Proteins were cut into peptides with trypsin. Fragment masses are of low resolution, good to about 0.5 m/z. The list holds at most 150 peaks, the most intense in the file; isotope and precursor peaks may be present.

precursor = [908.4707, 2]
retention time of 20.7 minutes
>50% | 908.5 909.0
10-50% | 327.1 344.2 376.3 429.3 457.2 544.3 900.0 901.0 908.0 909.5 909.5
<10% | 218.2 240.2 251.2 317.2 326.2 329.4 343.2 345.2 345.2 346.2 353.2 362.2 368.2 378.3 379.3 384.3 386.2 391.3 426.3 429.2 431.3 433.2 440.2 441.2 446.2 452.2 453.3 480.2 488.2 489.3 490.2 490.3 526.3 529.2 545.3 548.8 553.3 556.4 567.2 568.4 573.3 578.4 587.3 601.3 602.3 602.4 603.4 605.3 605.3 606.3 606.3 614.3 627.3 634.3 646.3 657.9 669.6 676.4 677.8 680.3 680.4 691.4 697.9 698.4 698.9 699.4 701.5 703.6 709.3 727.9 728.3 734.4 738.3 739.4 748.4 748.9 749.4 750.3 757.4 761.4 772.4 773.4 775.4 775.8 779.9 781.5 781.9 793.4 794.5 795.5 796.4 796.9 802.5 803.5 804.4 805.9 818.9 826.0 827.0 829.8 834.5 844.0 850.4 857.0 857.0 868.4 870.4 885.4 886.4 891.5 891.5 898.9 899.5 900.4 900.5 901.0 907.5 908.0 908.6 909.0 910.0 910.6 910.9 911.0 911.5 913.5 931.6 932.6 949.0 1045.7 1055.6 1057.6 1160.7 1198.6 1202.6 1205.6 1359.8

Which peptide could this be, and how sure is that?
1. NNDISGGNIETVLLGTAK	confident

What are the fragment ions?
ion	m/z
y2	218.2
b3-H2O	326.2
b3-NH3	327.1
b3	344.2
y4	376.3
a4	429.3
b4-NH3	440.2
b4-NH3 iso1	441.2
b4	457.2
y5	489.3
y5 iso1	490.2
b5-H2O	526.3
b5	544.3
a6	573.3
b6	601.3
y6	602.4
y6 iso1	603.4
y14^2	680.4
y7	701.5
b8	772.4
b8 iso1	773.4
y16^2	794.5
y8	802.5
b9-NH3	868.4
b9	885.4
prec-H2O^2	899.5
y9-H2O	913.5
y9	931.6
y14	1359.8

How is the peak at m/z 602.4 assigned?
m/z 602.4, ion y6, the last 6 residues (LLGTAK), charge 1+.

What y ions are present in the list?
y2, y4, y5, y6, y7, y8, y9, y14 and y16.

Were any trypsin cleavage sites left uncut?
None present.